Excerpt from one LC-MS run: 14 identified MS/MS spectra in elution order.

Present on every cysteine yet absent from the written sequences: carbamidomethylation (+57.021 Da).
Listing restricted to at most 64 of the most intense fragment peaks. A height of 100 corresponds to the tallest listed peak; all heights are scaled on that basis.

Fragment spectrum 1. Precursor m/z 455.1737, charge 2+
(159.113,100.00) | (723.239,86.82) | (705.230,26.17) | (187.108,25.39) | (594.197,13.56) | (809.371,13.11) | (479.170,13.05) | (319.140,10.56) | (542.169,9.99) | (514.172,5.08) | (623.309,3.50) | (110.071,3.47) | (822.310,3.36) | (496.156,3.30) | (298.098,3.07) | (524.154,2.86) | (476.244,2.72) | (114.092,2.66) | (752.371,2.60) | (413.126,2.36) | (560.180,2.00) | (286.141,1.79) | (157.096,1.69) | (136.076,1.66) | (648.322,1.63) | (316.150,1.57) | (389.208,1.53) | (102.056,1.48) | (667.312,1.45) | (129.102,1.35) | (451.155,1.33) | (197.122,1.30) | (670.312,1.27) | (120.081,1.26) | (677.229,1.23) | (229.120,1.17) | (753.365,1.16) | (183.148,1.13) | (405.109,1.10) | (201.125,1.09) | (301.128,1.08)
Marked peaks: 102.056 = E immonium, 110.071 = H immonium, 136.076 = Y immonium, 159.113 = a2, 187.108 = b2, 201.125 = int VE-CO, 229.120 = int VE, 298.098 = int CH, 301.128 = y2-H2O, 316.150 = b3, 319.140 = y2, 405.109 = int EDC, 413.126 = int DCH, 479.170 = y3, 542.169 = int EDCH, 594.197 = y4, 705.230 = y5-H2O, 723.239 = y5, 822.310 = y6
Sequence: SVEDCHY, secure, 99%
Modifications: only the fixed ones | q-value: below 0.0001 | Precursor neutral mass: 908.333 Da

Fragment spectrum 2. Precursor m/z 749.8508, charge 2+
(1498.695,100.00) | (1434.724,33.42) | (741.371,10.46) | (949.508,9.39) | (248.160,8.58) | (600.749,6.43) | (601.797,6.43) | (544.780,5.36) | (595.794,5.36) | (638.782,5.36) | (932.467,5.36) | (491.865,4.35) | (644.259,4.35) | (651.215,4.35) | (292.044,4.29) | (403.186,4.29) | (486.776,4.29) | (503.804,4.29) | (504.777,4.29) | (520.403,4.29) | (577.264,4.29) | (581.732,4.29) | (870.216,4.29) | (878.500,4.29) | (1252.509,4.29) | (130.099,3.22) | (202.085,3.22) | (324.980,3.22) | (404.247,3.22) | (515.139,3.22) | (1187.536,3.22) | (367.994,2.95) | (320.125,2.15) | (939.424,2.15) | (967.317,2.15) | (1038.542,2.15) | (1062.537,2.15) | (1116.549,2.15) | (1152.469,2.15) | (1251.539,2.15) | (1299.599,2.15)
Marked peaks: 202.085 = b2, 248.160 = y2, 404.247 = y4, 949.508 = y9, 1152.469 = b11, 1187.536 = b12-CH4SO, 1251.539 = b12, 1498.695 = prec
Sequence: SNNSM[+15.9949]AQAM[+15.9949]KGVTK, probable, 90%
Modifications: oxidation on M5 and oxidation on M9 | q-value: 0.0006 | Precursor neutral mass: 1497.687 Da

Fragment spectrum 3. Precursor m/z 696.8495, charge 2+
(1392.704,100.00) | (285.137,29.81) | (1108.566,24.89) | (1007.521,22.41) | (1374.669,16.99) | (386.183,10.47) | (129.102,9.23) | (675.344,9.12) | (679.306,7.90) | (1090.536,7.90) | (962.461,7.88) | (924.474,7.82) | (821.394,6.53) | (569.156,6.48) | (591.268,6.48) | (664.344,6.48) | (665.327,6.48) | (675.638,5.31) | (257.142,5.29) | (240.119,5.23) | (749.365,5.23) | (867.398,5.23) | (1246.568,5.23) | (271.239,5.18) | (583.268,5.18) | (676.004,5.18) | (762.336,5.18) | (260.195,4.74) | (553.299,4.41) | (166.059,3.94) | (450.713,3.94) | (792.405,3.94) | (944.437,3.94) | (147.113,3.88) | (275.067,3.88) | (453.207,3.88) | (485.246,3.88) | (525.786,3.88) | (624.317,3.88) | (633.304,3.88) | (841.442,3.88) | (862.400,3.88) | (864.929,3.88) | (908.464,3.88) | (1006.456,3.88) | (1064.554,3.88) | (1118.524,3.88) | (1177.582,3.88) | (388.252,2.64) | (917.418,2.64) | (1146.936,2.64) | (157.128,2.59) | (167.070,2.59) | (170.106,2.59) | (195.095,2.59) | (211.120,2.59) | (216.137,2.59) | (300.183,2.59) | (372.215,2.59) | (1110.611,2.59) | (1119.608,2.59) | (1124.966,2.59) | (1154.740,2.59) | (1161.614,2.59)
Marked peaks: 129.102 = y1-H2O, 147.113 = y1, 257.142 = a2, 260.195 = y2, 285.137 = b2, 372.215 = y3-NH3, 386.183 = b3, 485.246 = b4, 908.464 = y8, 1007.521 = y9, 1090.536 = y10-H2O, 1108.566 = y10, 1246.568 = b11, 1392.704 = prec
Sequence: FHTVSGSKCEIK, probable, 90%
Modifications: only the fixed ones | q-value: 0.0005 | Precursor neutral mass: 1391.684 Da

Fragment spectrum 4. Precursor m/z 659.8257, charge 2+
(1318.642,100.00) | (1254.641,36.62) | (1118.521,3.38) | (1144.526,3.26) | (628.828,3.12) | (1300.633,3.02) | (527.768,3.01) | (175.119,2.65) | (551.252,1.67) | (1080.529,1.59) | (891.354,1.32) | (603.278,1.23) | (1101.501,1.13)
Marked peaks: 175.119 = y1, 551.252 = y9-NH3(2+), 603.278 = y10(2+), 891.354 = y7-NH3, 1080.529 = b10-CH4SO, 1101.501 = y9-NH3, 1118.521 = y9, 1144.526 = b10, 1318.642 = prec
Sequence: LSPLGEEM[+15.9949]RDR, probable, 90%
Modifications: oxidation on M8 | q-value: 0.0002 | Precursor neutral mass: 1317.637 Da

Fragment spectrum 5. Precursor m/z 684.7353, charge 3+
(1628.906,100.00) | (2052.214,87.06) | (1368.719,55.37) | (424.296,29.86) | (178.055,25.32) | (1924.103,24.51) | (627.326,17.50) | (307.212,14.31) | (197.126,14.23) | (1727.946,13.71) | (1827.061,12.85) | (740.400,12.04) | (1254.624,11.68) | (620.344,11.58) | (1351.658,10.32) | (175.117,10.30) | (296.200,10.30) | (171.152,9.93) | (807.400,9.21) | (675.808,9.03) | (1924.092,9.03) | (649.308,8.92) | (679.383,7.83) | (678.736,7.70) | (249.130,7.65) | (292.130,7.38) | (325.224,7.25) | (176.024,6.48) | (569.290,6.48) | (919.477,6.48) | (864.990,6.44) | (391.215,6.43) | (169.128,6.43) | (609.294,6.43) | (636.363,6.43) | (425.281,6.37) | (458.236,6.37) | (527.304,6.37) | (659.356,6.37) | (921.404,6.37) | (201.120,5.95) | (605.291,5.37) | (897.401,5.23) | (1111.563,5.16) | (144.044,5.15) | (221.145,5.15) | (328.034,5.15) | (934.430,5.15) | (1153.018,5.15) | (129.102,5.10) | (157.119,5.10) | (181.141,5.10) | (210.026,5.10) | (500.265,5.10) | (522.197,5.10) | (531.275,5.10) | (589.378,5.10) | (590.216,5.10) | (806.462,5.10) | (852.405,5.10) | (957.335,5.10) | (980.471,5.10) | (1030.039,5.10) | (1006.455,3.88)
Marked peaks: 175.117 = y1, 296.200 = int PVV, 307.212 = b3-H2O, 325.224 = b3, 424.296 = b4, 678.736 = prec-H2O(3+), 1628.906 = y14, 1727.946 = y15, 1827.061 = y16, 1924.092 = y17
Sequence: KPVVPGHVLVCPLRPVER, probable, 90%
Modifications: only the fixed ones | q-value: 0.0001 | Precursor neutral mass: 2051.184 Da

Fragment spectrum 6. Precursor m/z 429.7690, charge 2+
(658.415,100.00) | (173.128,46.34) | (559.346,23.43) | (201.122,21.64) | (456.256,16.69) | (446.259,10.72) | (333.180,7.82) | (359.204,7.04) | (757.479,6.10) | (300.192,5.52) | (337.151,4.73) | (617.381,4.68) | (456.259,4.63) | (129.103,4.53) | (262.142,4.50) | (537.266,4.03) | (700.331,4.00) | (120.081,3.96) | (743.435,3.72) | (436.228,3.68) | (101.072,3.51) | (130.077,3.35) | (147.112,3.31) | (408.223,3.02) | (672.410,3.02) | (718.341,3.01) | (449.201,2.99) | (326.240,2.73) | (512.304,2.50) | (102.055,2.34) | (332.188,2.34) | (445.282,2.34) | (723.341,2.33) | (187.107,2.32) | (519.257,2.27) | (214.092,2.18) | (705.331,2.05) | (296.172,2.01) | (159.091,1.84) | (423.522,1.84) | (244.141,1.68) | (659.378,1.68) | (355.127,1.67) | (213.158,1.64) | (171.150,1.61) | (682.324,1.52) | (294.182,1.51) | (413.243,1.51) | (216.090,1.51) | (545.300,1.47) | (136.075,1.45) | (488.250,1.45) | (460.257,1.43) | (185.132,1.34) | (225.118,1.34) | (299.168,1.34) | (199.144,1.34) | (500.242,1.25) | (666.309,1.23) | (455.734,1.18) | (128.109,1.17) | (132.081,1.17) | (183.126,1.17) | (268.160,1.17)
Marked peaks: 129.103 = y1-H2O, 147.112 = y1, 171.150 = int VV-CO, 173.128 = a2, 199.144 = int VV, 201.122 = b2, 213.158 = int VL, 262.142 = y2, 300.192 = b3, 333.180 = y3, 413.243 = int LLAD, 446.259 = y4, 559.346 = y5, 658.415 = y6, 757.479 = y7
Sequence: TVVLLADK, secure, 99%
Modifications: none | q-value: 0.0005 | Precursor neutral mass: 857.523 Da

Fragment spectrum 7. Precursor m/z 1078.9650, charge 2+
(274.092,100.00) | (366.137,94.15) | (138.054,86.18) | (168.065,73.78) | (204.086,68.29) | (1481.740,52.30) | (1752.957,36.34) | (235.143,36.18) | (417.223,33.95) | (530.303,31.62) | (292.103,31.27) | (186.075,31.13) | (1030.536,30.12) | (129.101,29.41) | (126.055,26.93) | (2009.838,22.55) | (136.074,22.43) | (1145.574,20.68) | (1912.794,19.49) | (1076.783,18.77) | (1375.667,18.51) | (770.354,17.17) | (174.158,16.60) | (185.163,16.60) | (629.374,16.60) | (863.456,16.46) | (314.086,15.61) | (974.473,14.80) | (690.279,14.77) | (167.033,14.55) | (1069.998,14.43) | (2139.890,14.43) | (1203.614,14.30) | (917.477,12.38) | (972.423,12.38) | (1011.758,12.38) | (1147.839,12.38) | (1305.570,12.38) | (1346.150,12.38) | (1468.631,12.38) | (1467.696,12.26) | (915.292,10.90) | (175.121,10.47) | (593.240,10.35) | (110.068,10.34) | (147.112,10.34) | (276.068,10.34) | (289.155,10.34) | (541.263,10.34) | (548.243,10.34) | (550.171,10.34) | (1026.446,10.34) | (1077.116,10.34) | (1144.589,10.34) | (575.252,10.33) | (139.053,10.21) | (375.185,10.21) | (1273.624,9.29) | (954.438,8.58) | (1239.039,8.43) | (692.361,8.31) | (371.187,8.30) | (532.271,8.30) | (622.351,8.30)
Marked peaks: 129.101 = y1-H2O, 136.074 = Y immonium, 147.112 = y1, 575.252 = b5, 690.279 = b6, 770.354 = y6, 972.423 = y8, 1026.446 = y9-NH3, 1912.794 = y16, 2009.838 = y17
Sequence: FPGLCDYNFASDCRGSYK, probable, 90%
Modifications: only the fixed ones | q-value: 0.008 | Precursor neutral mass: 2155.915 Da
Likely also present: VYCDMNTENGGWTVIQNR (2+, m/z 1078.97): 530.303 = y4, 629.374 = y5, 1030.536 = y9, 1273.624 = y11

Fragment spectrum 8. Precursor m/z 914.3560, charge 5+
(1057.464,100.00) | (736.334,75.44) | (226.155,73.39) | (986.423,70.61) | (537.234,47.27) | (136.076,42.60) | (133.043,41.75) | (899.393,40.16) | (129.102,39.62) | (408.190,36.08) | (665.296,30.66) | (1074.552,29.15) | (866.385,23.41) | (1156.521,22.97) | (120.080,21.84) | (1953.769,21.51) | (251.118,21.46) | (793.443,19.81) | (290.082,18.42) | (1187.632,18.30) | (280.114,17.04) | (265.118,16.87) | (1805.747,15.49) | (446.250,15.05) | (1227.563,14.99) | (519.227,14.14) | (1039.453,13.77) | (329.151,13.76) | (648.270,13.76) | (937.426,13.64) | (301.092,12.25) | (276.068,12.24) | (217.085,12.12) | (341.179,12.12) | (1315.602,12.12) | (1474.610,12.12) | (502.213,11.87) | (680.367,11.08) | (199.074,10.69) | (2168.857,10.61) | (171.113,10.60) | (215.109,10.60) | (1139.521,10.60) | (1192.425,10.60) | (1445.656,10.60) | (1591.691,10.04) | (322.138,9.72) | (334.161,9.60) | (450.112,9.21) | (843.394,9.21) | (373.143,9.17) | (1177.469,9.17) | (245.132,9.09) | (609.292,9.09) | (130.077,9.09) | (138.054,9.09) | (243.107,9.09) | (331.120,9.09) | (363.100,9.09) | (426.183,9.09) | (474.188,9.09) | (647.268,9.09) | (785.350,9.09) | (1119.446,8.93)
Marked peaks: 120.080 = F immonium, 129.102 = y1-H2O, 133.043 = C(cam) immonium, 136.076 = Y immonium, 171.113 = int AV, 226.155 = int PK, 290.082 = int CE, 322.138 = int ASY, 341.179 = int DPK, 408.190 = y3, 450.112 = int CEC, 519.227 = y4-H2O, 537.234 = y4, 648.270 = y5-NH3, 665.296 = y5, 736.334 = y6, 899.393 = y7, 986.423 = y8, 1039.453 = y9-H2O, 1057.464 = y9, 1139.521 = y10-NH3, 1156.521 = y10, 1227.563 = y11, 1474.610 = y13, 1805.747 = b15, 2168.857 = y37-NH3(2+)
Sequence: VDPKPFYEACVHDSCSCDTGGDCECFCSAVASYAQECTK, probable, 90%
Modifications: only the fixed ones | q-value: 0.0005 | Precursor neutral mass: 4566.744 Da

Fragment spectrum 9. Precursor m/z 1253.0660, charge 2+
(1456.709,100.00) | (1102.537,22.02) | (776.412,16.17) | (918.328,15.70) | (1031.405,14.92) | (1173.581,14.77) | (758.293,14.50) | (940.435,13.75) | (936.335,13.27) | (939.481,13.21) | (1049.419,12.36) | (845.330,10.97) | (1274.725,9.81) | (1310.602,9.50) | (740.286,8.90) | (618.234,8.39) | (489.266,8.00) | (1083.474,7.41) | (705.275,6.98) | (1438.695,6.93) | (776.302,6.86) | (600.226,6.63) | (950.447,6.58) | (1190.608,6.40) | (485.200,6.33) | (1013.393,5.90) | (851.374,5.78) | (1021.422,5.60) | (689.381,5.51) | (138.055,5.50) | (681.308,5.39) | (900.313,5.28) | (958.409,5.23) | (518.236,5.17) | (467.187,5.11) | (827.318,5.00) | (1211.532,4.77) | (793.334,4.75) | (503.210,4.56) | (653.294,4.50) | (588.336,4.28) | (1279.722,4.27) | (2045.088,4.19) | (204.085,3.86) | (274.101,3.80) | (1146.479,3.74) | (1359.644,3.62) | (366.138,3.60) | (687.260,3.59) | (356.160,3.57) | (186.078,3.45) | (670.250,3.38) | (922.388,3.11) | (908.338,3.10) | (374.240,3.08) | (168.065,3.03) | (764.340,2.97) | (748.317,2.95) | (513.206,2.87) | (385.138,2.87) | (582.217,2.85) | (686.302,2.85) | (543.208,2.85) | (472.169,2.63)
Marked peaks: 274.101 = int DSA, 356.160 = b5-H2O, 374.240 = y3, 485.200 = b6-H2O, 489.266 = y4, 503.210 = b6, 518.236 = int PWAY, 588.336 = y5, 600.226 = b7-H2O, 618.234 = b7, 687.260 = b8-H2O, 689.381 = y6, 705.275 = b8, 758.293 = b9-H2O, 776.302 = b9, 776.412 = y7, 908.338 = a10, 918.328 = b10-H2O, 936.335 = b10, 939.481 = y8, 1021.422 = a11, 1031.405 = b11-H2O, 1049.419 = b11, 1102.537 = y9, 1146.479 = b12, 1173.581 = y10, 1359.644 = y11, 1438.695 = y12-H2O, 1456.709 = y12
Sequence: SGAGTEDSACIPWAYYSTVDQVK, secure, 99%
Modifications: only the fixed ones | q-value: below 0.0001 | Precursor neutral mass: 2504.117 Da

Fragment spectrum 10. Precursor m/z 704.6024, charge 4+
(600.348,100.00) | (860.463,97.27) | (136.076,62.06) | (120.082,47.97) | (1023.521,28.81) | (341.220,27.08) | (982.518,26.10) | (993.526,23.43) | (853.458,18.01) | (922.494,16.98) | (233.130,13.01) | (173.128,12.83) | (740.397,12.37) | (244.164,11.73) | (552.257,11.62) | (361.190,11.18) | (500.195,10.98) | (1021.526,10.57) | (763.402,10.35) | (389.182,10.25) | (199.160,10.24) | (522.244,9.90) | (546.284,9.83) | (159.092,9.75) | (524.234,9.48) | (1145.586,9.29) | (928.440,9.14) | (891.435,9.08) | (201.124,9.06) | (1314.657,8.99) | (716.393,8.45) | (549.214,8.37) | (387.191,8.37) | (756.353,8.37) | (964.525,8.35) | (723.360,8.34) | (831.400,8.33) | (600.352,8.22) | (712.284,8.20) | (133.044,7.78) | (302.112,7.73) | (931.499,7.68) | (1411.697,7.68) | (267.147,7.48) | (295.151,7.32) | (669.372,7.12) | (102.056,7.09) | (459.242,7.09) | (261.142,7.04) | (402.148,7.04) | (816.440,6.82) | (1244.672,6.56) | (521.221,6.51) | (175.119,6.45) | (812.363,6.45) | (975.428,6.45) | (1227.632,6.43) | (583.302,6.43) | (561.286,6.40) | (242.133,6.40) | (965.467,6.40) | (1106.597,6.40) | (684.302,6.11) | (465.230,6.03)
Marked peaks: 102.056 = E immonium, 120.082 = F immonium, 133.044 = C(cam) immonium, 136.076 = Y immonium, 175.119 = y1, 387.191 = y3-NH3, 389.182 = int PSGF, 402.148 = int CPSG, 600.348 = y5, 723.360 = b7-NH3, 740.397 = b7, 763.402 = y6, 860.463 = y7, 964.525 = b9-H2O, 982.518 = b9, 1023.521 = y8, 1145.586 = b10, 1227.632 = y10, 1244.672 = b11, 1314.657 = y11, 1411.697 = y12
Sequence: LLQEGQALEYVCPSGFYPYPVQTR, secure, 99%
Modifications: only the fixed ones | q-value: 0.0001 | Precursor neutral mass: 2814.380 Da

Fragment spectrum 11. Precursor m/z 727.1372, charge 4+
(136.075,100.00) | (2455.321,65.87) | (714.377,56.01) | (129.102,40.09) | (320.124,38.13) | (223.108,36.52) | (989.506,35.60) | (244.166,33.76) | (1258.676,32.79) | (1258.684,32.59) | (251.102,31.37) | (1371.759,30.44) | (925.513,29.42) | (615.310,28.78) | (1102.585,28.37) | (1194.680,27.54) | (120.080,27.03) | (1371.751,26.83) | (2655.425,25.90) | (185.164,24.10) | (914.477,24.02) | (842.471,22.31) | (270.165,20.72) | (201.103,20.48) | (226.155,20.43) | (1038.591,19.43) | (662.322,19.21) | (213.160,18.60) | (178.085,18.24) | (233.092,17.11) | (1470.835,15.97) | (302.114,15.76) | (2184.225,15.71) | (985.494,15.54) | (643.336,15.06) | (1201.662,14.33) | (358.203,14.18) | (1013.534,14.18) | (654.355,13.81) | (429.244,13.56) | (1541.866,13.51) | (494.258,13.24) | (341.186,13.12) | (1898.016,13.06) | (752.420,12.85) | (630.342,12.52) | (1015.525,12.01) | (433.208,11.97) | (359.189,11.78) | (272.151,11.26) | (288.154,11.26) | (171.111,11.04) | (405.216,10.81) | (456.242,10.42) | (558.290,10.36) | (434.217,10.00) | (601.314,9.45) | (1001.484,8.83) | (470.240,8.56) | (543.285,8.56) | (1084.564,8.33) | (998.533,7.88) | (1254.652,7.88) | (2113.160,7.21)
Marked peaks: 129.102 = y1-H2O, 136.075 = Y immonium, 171.111 = int GL, 185.164 = int VI-CO, 213.160 = int VI, 223.108 = a2, 226.155 = y2-H2O, 233.092 = b2-H2O, 244.166 = y2, 251.102 = b2, 288.154 = int SSL, 320.124 = b3-H2O, 341.186 = y3-NH3, 358.203 = y3, 429.244 = y4, 433.208 = b4-H2O, 543.285 = y10-NH3(2+), 558.290 = y5, 615.310 = y6, 714.377 = y7, 752.420 = y23(3+), 842.471 = y8, 925.513 = y9-CH4SO, 989.506 = y9, 1038.591 = y10-CH4SO, 1084.564 = y10-H2O, 1102.585 = y10, 1194.680 = y12-CH4SO, 1201.662 = y11, 1258.684 = y12, 1371.751 = y28(2+), 1371.759 = y13, 1470.835 = y14, 1541.866 = y15, 1898.016 = y19, 2113.160 = y21, 2184.225 = y22, 2455.321 = y25, 2655.425 = y27
Sequence: YSSLAEAASKADGLAVIGVLM[+15.9949]KVGEANPK, secure, 99%
Modifications: oxidation on M21 | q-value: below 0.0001 | Precursor neutral mass: 2904.520 Da

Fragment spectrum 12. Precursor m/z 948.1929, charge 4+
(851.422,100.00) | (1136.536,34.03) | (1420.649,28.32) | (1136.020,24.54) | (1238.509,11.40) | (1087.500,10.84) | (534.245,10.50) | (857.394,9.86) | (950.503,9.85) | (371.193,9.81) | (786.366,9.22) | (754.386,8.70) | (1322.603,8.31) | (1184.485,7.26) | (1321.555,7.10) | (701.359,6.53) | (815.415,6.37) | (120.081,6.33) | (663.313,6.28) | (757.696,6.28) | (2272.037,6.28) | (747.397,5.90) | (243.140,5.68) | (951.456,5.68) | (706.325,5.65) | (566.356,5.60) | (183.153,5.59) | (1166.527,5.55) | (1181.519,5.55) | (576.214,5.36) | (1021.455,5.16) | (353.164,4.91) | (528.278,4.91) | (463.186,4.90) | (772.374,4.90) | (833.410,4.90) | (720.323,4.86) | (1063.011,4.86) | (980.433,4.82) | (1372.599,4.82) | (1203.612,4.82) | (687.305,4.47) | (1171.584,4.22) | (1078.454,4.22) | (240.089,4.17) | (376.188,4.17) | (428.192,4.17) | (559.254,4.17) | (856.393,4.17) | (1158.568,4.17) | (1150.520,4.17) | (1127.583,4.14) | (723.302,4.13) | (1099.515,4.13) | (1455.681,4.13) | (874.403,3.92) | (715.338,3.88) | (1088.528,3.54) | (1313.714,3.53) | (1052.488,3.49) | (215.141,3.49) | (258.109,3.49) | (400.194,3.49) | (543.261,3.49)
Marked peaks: 120.081 = F immonium, 215.141 = a2, 258.109 = int EQ, 371.193 = b3, 528.278 = y4, 706.325 = y19(3+), 720.323 = b6, 754.386 = y6, 757.696 = y21(3+), 833.410 = y7-H2O, 851.422 = y7, 856.393 = b8-H2O, 874.403 = b8, 950.503 = y8, 951.456 = y16(2+), 980.433 = b28(3+), 1021.455 = b9, 1087.500 = y20(2+), 1136.020 = y21(2+), 1238.509 = b11, 1420.649 = b27(2+), 1455.681 = y12
Sequence: LEQYEGPGFCGPLAPGTGGPFTTCHAHVPPESFFK, probable, 90%
Modifications: only the fixed ones | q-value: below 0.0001 | Precursor neutral mass: 3788.742 Da

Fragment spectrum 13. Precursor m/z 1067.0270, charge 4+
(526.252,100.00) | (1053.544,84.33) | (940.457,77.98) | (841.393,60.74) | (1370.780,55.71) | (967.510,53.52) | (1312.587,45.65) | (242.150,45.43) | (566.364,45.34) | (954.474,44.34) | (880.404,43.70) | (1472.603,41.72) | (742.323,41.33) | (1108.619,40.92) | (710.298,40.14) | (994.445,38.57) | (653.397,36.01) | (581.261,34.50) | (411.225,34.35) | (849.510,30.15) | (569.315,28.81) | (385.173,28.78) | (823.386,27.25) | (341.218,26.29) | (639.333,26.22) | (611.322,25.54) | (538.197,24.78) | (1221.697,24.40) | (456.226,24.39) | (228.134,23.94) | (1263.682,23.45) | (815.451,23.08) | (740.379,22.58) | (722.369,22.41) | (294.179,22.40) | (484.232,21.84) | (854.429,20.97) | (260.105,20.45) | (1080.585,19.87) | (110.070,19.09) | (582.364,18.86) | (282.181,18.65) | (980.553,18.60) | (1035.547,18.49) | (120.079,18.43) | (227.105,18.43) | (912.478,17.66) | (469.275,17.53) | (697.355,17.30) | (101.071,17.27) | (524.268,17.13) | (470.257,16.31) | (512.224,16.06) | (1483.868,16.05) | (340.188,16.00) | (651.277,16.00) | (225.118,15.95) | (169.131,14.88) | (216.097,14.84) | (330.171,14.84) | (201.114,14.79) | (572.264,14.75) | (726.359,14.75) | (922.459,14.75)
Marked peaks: 101.071 = Q immonium, 120.079 = F immonium, 242.150 = b2, 282.181 = int LAP, 294.179 = y2, 341.218 = b3, 456.226 = int PVMQ, 469.275 = b4, 569.315 = int PVMQL, 581.261 = y5, 582.364 = b5, 653.397 = b6, 710.298 = y6, 823.386 = y7, 849.510 = b8, 880.404 = y8, 980.553 = b9, 994.445 = y9, 1108.619 = b10, 1221.697 = b11, 1312.587 = y12, 1472.603 = y13
Sequence: LQVQLAPVMQLFVTLDQASQGQVQGLCGNFNGLEGDDFK, probable, 90%
Modifications: only the fixed ones | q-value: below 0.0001 | Precursor neutral mass: 4264.079 Da

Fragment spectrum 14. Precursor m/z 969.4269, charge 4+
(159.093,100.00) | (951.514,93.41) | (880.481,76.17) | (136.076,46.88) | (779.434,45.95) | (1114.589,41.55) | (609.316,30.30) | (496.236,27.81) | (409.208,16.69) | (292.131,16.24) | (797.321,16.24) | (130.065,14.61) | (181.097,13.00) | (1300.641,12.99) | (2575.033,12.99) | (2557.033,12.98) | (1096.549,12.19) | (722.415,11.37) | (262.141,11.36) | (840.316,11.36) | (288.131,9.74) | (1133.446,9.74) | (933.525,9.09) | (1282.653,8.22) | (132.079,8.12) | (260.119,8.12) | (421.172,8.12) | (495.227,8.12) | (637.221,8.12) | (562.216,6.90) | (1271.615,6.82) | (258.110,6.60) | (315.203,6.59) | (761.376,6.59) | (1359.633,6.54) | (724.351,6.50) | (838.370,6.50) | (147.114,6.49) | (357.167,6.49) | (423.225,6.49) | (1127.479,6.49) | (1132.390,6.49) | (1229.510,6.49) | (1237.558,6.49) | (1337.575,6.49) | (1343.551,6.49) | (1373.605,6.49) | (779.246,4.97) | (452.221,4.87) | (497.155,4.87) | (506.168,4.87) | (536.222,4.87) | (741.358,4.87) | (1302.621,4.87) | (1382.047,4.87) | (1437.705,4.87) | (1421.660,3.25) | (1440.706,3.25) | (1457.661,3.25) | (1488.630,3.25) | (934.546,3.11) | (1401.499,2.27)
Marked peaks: 136.076 = Y immonium, 147.114 = y1, 159.093 = W immonium, 258.110 = int QE, 262.141 = y2, 292.131 = b2, 409.208 = y3, 421.172 = b3, 496.236 = y4, 609.316 = y5, 722.415 = y6, 779.434 = y7, 880.481 = y8, 951.514 = y9, 1114.589 = y10, 1132.390 = b9, 1282.653 = y11-H2O, 1300.641 = y11, 1401.499 = b13-NH3, 2557.033 = b23-H2O, 2575.033 = b23
Sequence: YQEDTCYGDAGSAFAVHDLEEDTWYATGILSFDK, probable, 90%
Modifications: only the fixed ones | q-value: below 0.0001 | Precursor neutral mass: 3873.678 Da

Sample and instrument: Species listed for the study: Homo sapiens and Trypanosoma cruzi cruzi. The study develops an affinity chromatography protocol to deplete glycoproteins, albumin and immunoglobulins from mucinous pseudomyxoma peritonei tumours so that their proteome can be measured. Soft and hard mucin samples from low- and high-grade tumours were compared with control appendix and normal colon tissue by SWATH label-free quantification. Protease used: trypsin. Instrument: TripleTOF 6600.